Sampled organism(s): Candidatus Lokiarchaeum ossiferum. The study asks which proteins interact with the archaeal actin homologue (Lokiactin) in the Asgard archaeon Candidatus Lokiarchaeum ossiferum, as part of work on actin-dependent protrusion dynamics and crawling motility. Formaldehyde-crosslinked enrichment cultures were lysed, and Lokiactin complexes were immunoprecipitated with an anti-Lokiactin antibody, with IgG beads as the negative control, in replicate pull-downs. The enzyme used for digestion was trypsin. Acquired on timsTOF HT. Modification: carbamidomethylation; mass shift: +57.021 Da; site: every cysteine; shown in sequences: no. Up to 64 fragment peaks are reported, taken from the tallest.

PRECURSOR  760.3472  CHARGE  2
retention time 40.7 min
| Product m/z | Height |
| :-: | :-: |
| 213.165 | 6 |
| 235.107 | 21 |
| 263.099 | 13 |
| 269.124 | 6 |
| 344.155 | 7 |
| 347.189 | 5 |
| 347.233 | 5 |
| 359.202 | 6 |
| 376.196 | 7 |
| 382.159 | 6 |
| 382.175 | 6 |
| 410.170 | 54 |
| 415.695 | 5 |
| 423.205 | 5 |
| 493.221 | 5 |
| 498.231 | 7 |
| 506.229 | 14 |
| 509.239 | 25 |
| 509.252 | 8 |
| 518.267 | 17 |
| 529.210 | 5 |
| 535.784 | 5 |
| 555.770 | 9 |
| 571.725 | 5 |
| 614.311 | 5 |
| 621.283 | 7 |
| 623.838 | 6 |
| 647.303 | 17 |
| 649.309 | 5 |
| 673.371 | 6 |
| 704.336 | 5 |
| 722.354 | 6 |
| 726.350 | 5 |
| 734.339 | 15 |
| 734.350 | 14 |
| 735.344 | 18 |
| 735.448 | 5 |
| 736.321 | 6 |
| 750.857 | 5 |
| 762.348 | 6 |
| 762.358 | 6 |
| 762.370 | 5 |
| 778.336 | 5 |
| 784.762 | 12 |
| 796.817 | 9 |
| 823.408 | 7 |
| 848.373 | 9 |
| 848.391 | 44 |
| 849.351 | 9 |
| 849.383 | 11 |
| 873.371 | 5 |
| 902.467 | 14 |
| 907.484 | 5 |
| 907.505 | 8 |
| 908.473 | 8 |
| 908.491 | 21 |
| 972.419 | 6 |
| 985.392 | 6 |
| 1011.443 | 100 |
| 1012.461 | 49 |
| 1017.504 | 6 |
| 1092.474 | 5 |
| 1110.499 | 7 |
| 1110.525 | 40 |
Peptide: DFFVYNSETNQR
Match probability: 0.99
Modified residues: none | Elemental formula: C67H94N18O23 | Calculated monoisotopic mass: 1518.6739 Da | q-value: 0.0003 | Species: Candidatus Lokiarchaeum
Fragment ions:
a2	235.107
b2	263.099
int(TNQ)	344.155
a3	382.175
b3	410.170
y7-H2O^2+	415.695
y8^2+	506.229
b4	509.239
y4	518.267
y9^2+	555.770
y5	647.303
y6	734.339
y7	848.391
b7	873.371
b8-NH3	985.392
y8	1011.443
y9	1110.525